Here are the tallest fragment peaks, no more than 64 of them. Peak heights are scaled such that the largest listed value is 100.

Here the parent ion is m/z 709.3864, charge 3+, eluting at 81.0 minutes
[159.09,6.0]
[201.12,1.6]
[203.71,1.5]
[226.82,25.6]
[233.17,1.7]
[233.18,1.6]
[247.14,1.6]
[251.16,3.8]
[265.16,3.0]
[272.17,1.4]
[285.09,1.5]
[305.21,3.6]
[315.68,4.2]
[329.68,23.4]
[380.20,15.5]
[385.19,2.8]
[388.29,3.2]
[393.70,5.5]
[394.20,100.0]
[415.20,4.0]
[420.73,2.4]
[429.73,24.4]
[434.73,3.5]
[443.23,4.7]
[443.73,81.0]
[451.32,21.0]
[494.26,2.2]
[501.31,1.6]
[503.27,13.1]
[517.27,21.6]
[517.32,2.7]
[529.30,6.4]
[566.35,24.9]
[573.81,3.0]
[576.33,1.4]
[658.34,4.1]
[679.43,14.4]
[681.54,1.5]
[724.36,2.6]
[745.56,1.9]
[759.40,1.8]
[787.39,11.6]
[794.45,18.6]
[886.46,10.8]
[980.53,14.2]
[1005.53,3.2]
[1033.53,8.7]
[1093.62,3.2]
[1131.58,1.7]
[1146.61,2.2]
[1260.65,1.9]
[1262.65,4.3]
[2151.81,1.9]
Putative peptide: [TMTpro]-SHEEVFLWDLDK[TMTpro]
Confidence: about even, 50%
Also possible: [TMTpro]-SHEEVFIWDLDK[TMTpro] [about even, 50%]
Leucine and isoleucine cannot be told apart here.
Measured neutral mass: 2125.137 Da
Fragment annotation for the first candidate:
mz,ion
394.20,b4++
443.73,b5++
566.35,y2+
329.68,b3++
517.27,b6++
451.32,y1+
794.45,y4+
679.43,y3+
980.53,y5+
787.39,b4+
886.46,b5+
1033.53,b6+
529.30,b2+
159.09,imm. W
658.34,b3+
415.20,int LWD
305.21,whole tag
434.73,b5-H2O++
1093.62,y6+
1005.53,a6+
573.81,b7++
265.16,b2++
385.19,b4-H2O++
724.36,b9++
1146.61,b7+
247.14,int VF
501.31,a2+

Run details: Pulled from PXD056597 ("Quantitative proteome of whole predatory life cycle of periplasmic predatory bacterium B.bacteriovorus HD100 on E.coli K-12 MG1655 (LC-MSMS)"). Sample source (organism): Bdellovibrio bacteriovorus HD100. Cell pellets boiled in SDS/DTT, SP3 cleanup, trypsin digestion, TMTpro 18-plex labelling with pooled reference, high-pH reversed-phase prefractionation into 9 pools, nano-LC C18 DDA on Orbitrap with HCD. Sample details: strain: HD100 and K-12 MG1655; material: cell pellet; genotype: wild type; medium: Ca/HEPES buffer. The proteins were cleaved with trypsin. The instrument used was Orbitrap Fusion Lumos.